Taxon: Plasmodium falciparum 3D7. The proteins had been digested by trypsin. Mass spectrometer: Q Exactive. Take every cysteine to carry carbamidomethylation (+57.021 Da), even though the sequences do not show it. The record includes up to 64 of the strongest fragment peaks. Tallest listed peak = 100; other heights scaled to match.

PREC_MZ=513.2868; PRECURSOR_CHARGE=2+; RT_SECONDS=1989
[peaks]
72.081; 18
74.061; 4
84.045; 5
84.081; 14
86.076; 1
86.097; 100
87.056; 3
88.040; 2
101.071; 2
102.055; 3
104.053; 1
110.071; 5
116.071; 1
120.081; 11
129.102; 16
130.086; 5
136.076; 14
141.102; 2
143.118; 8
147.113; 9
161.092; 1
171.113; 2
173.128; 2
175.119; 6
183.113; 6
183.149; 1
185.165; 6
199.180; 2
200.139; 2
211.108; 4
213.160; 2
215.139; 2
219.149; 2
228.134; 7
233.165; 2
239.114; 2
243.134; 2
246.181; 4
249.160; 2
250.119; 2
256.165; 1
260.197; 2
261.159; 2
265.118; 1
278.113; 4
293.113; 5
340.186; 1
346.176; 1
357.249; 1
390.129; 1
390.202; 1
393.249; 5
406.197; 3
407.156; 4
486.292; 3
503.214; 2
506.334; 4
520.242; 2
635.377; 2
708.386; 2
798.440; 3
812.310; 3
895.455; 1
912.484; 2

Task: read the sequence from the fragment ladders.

The uncharged mass of the precursor at m/z 513.2868 (2+) is 1024.559 Da.

y ions read from the C-terminal end; the starting point is water plus a proton (19.018):
y1 147.113: +128.095 = K
y2 246.181: +99.068 = V
y3 393.249: +147.068 = F
y4 506.334: +113.085 = L/I
y5 635.377: +129.043 = E
y6 798.440: +163.063 = Y
y7 912.484: +114.044 = N
Delta mass, final y ion to intact peptide (MH+): 113.08 = L/I

With a proton (1.007) as the starting point, the b ladder from the N-terminus reads:
b2 228.134: +227.127 = a gap, perhaps A + R, or L/I + N, or Q + V
b4 520.242: +292.108 = a gap, perhaps E + Y

Result: INYEIFVK, 1024.559 Da (calculated). Caveat: nothing in these steps tells L from I.

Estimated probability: 0.99
Labelled peaks:
* 147.11 = y1
* 246.18 = y2
* 393.25 = y3
* 506.33 = y4
* 635.38 = y5
* 798.44 = y6
* 912.48 = y7
* 228.13 = b2
* 520.24 = b4
* 129.10 = y1-H2O
* 130.09 = y1-NH3
* 895.46 = y7-NH3
* 211.11 = b2-NH3
* 503.21 = b4-NH3
* 200.14 = a2
* 215.14 = internal EI-CO
* 233.17 = internal IF-CO
* 243.13 = internal EI
* 250.12 = internal NY-CO
* 261.16 = internal IF
* 265.12 = internal YE-CO
* 278.11 = internal NY
* 293.11 = internal YE
* 390.20 = internal EIF
* 406.20 = internal YEI
* 407.16 = internal NYE
* 72.08 = immonium V
* 84.05 = immonium E-H2O
* 84.08 = immonium K-NH3
* 86.10 = immonium L/I
* 87.06 = immonium N
* 102.06 = immonium E
* 120.08 = immonium F
* 136.08 = immonium Y